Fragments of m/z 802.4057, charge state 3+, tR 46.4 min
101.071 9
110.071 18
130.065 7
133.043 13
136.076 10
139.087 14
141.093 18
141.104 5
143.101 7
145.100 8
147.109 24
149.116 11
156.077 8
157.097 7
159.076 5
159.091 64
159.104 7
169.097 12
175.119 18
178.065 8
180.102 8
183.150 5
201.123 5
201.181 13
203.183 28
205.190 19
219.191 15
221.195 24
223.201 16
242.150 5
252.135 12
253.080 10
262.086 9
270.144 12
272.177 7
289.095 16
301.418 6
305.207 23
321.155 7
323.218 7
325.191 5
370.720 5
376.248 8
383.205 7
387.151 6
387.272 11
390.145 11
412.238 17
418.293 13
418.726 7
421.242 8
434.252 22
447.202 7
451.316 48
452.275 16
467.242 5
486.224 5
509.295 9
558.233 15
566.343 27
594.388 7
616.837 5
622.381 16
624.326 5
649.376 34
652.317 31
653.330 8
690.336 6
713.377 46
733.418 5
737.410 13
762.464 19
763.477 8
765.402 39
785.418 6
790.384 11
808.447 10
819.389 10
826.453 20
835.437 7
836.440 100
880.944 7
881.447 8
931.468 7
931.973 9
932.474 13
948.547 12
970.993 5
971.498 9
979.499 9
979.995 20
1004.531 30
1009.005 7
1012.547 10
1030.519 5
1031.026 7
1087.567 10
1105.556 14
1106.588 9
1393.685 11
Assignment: (itraq8)-EW(diox)IAPATC(cam)QWIM(ox)DK(itraq8)
Confidence: 0.90
PTMs: an iTRAQ 8-plex tag on the N-terminus, dioxidation on W2, carbamidomethylation on C8, oxidation on M12 and an iTRAQ 8-plex tag on K14; Mass error: -2.7 ppm; Explained intensity: 46%; Cleavages seen: 10 of 13; From protein: Carboxypeptidase A2-like (C7M84_015306, A0A423U9K3); Location: 208-221
Interpreted peaks: b4 836.440, imm(W) 159.091, y1 451.316, y3 713.377, b3 765.402, y3-CH4SO 649.376, b2 652.317, b6 1004.531, y2 566.343, b1 434.252, y4 826.453, y4-CH4SO 762.464, int. PATC(cam)Q 558.233, a3 737.410, imm(C(cam)) 133.043, int. PAT 270.144, y5-CH4SO 948.547, int. PAT-H2O 252.135, b9 1393.685, int. TC(cam)Q 390.145, y5 1012.547, b7-H2O 1087.567, y4-H2O 808.447, imm(Q) 101.071, int. WIM(ox) 447.202, a2 624.326

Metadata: The sample derives from Penaeus vannamei. Experimental condition: material: hepatopancreas; treatment: white spot syndrome virus infection; time: 12 h post infection. Protease for the digest: trypsin. Measurements were performed with Q Exactive HF as the instrument.